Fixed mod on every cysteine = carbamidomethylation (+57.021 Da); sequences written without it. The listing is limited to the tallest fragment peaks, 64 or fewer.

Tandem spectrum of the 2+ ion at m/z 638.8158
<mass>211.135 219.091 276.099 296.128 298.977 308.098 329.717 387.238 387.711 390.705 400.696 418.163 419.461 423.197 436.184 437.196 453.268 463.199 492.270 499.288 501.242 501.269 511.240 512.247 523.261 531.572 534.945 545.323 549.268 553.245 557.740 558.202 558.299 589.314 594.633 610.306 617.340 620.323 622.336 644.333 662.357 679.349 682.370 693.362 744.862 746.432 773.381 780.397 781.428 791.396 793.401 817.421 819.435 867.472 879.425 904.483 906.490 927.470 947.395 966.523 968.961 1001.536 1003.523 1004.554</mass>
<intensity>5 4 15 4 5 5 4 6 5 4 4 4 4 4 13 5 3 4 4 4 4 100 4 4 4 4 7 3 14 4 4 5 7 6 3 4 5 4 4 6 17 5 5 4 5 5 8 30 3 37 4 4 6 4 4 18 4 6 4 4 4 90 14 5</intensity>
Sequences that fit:
#1 GW[Dioxidation]PLELLCEK, 75%
#2 GW[Dioxidation]PLELICEK, 15%
Neutral mass: 1275.617 Da
Peak labels (best match):
m/z 436.184: y3
m/z 549.268: y4
m/z 662.357: y5
m/z 791.396: y6
m/z 904.483: y7
m/z 1001.536: y8
m/z 501.269: y8 2+
m/z 610.306: y9 2+
m/z 276.099: b2
m/z 773.381: y6-H2O
m/z 492.270: y8-H2O 2+
m/z 453.268: internal PLEL

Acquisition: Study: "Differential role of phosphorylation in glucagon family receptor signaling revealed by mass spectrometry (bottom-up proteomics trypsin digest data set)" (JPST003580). The sample under study is from Homo sapiens. Sample conditions: strain: FreeStyle 293-F; material: cells; treatment: biotinylated GCGR antagonist; dose: 1 µM; time: 10 min. Proteolysis was carried out with trypsin.